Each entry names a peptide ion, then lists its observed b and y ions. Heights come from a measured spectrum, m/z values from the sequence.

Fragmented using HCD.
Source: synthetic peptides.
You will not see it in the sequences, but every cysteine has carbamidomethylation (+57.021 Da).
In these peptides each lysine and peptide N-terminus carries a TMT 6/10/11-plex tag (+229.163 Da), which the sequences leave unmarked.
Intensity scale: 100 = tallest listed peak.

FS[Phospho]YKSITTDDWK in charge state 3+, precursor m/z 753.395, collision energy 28
376.276	39.0 "y1"
377.239	18.0 "b1"
532.783	41.0 "b4^2+"
544.237	25.0 "b2"
562.355	100.0 "y2"
576.299	16.0 "b5^2+"
632.841	67.0 "b6^2+"
677.382	44.0 "y3"
683.365	9.0 "b7^2+"
733.888	10.0 "b8^2+"
776.443	21.0 "y9^2+"
791.402	66.0 "b9^2+"
792.409	19.0 "y4"
848.915	74.0 "b10^2+"
857.974	62.0 "y10^2+"
893.457	22.0 "y5"
941.474	9.0 "y11^2+"
994.504	38.0 "y6"

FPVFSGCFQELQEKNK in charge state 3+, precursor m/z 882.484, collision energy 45
376.276	26.0 "y1"
377.239	100.0 "b1"
424.292	4.0 "y3^2+"
474.291	24.0 "b2"
488.813	2.0 "y4^2+"
490.319	27.0 "y2"
552.843	1.0 "y5^2+"
573.360	45.0 "b3"
609.385	4.0 "y6^2+"
673.906	2.0 "y7^2+"
720.428	23.0 "b4"
807.460	11.0 "b5"
811.469	1.0 "y9^2+"
847.577	13.0 "y3"
864.482	14.0 "b6"
976.619	10.0 "y4"
1024.512	12.0 "b7"
1104.678	7.0 "y5"
1171.581	3.0 "b8"
1217.762	5.0 "y6"
1299.639	3.0 "b9"
1346.804	3.0 "y7"
1428.682	2.0 "b10"

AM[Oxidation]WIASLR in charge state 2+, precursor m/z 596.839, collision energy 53
175.119	100.0 "y1"
288.203	19.0 "y2"
301.207	66.0 "b1"
373.221	2.0 "y6^2+"
375.235	8.0 "y3"
446.272	10.0 "y4"
448.243	18.0 "b2"
559.356	8.0 "y5"
634.322	7.0 "b3"
745.436	6.0 "y6"
747.406	1.0 "b4"

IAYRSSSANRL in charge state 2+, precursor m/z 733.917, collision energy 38
132.102	1.0 "y1"
288.203	7.0 "y2"
343.254	40.0 "b1"
402.246	6.0 "y3"
410.748	1.0 "b5^2+"
414.291	26.0 "b2"
445.744	2.0 "y8^2+"
454.264	2.0 "b6^2+"
473.283	4.0 "y4"
497.780	2.0 "b7^2+"
527.275	4.0 "y9^2+"
533.298	3.0 "b8^2+"
560.315	4.0 "y5"
562.794	6.0 "y10^2+"
577.355	10.0 "b3"
590.320	16.0 "b9^2+"
647.347	100.0 "y6"
668.370	89.0 "b10^2+"
890.480	5.0 "y8"
907.520	1.0 "b6"
1053.544	1.0 "y9"
1065.589	3.0 "b8"
1124.581	3.0 "y10"
1179.632	12.0 "b9"

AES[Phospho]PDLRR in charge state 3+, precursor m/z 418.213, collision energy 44
166.114	4.0 "y2^2+"
175.119	59.0 "y1"
222.656	100.0 "y3^2+"
280.169	2.0 "y4^2+"
301.207	33.0 "b1"
328.696	7.0 "y5^2+"
331.220	2.0 "y2"
430.250	15.0 "b2"
444.304	3.0 "y3"
559.331	1.0 "y4"

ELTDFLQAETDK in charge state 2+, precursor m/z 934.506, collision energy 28
359.213	27.0 "b1"
376.276	100.0 "y1"
472.297	23.0 "b2"
491.303	8.0 "y2"
573.345	15.0 "b3"
592.350	27.0 "y3"
688.371	71.0 "b4"
721.393	15.0 "y4"
792.430	25.0 "y5"
835.440	22.0 "b5"
920.489	29.0 "y6"
948.524	26.0 "b6"
1033.573	12.0 "y7"
1076.583	15.0 "b7"
1147.620	7.0 "b8"
1180.641	26.0 "y8"
1276.662	6.0 "b9"
1295.668	4.0 "y9"
1396.716	8.0 "y10"
1509.800	3.0 "y11"

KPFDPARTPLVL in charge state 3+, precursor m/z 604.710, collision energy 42
132.102	3.0 "y1"
231.170	8.0 "y2"
294.218	21.0 "b1^2+"
342.744	2.0 "b2^2+"
416.278	5.0 "b3^2+"
441.307	2.0 "y4"
473.792	100.0 "b4^2+"
522.318	4.0 "b5^2+"
557.837	7.0 "b6^2+"
587.428	10.0 "b1"
635.887	1.0 "b7^2+"
769.493	1.0 "y7"
791.479	7.0 "b10^2+"
866.546	44.0 "y8"
946.576	6.0 "b4"
981.573	1.0 "y9"
1225.694	8.0 "y11"

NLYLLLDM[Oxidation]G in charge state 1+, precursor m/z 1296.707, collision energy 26
338.102	1.0 "y3"
344.213	6.0 "b1"
451.186	2.0 "y4"
457.297	16.0 "b2"
564.270	2.0 "y5"
620.361	37.0 "b3"
677.354	2.0 "y6"
733.445	73.0 "b4"
840.417	2.0 "y7"
846.529	100.0 "b5"
953.501	1.0 "y8"
959.613	75.0 "b6"
1074.640	90.0 "b7"
1221.675	17.0 "b8"

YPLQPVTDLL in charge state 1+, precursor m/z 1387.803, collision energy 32
245.186	1.0 "y2"
393.234	72.0 "b1"
461.261	2.0 "y4"
490.286	9.0 "b2"
603.370	32.0 "b3"
657.382	23.0 "y6"
731.429	100.0 "b4"
785.440	2.0 "y7"
828.482	5.0 "b5"
927.550	16.0 "b6"
995.577	12.0 "y9"
1028.598	6.0 "b7"
1143.625	23.0 "b8"
1256.709	8.0 "b9"

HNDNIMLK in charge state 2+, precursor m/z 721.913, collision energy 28
367.229	47.0 "b1"
376.276	45.0 "y1"
481.272	13.0 "b2"
489.360	21.0 "y2"
596.299	100.0 "b3"
620.400	31.0 "y3"
710.342	14.0 "b4"
733.484	11.0 "y4"
823.426	20.0 "b5"
847.527	84.0 "y5"
954.466	16.0 "b6"
962.554	13.0 "y6"
1067.551	18.0 "b7"
1076.597	31.0 "y7"

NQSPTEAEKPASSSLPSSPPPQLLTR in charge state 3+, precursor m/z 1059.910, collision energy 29
344.213	10.0 "b1"
472.272	20.0 "b2"
559.304	30.0 "b3"
722.396	60.0 "b9^2+"
806.441	10.0 "b11^2+"
824.499	10.0 "y7"
849.957	10.0 "b12^2+"
886.447	10.0 "b6"
893.473	10.0 "b13^2+"
921.552	40.0 "y8"
936.989	40.0 "b14^2+"
993.531	70.0 "b15^2+"
1008.584	10.0 "y9"
1046.602	20.0 "y18^2+"
1086.526	20.0 "b8"
1129.089	30.0 "b18^2+"
1192.668	100.0 "y11"
1310.213	20.0 "y23^2+"
1734.938	30.0 "y17"

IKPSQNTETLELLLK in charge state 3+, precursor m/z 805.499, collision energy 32
343.254	6.0 "b1"
350.760	10.0 "b2^2+"
376.276	43.0 "y1"
442.802	2.0 "b4^2+"
489.360	56.0 "y2"
506.831	7.0 "b5^2+"
563.853	13.0 "b6^2+"
602.444	45.0 "y3"
614.377	15.0 "b7^2+"
678.898	45.0 "b8^2+"
700.512	7.0 "b2"
715.528	32.0 "y4"
729.422	55.0 "b9^2+"
785.964	36.0 "b10^2+"
844.570	29.0 "y5"
850.485	100.0 "b11^2+"
857.993	1.0 "y13^2+"
907.027	52.0 "b12^2+"
957.655	12.0 "y6"
963.569	23.0 "b13^2+"
1012.656	2.0 "b5"
1020.111	6.0 "b14^2+"
1036.622	5.0 "y14^2+"
1058.702	10.0 "y7"
1126.698	2.0 "b6"
1187.745	4.0 "y8"
1288.792	2.0 "y9"
1356.789	2.0 "b8"
1402.835	1.0 "y10"
1457.836	1.0 "b9"
1714.979	2.0 "y13"

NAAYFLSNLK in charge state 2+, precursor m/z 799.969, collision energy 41
344.213	73.0 "b1"
376.276	70.0 "y1"
415.250	75.0 "b2"
486.287	100.0 "b3"
489.360	29.0 "y2"
603.403	18.0 "y3"
649.351	80.0 "b4"
690.435	36.0 "y4"
796.419	54.0 "b5"
803.519	21.0 "y5"
909.503	22.0 "b6"
950.587	19.0 "y6"
996.535	12.0 "b7"
1110.578	12.0 "b8"
1113.651	7.0 "y7"
1184.688	7.0 "y8"
1255.725	4.0 "y9"

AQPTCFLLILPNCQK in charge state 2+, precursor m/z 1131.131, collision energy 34
301.207	23.0 "b1"
376.276	45.0 "y1"
429.266	52.0 "b2"
504.334	6.0 "y2"
627.366	7.0 "b4"
664.365	10.0 "y3"
787.397	9.0 "b5"
875.461	100.0 "y5"
934.465	10.0 "b6"
988.545	30.0 "y6"
1047.549	18.0 "b7"
1101.629	12.0 "y7"
1160.634	27.0 "b8"
1214.713	7.0 "y8"
1273.718	20.0 "b9"
1386.802	8.0 "b10"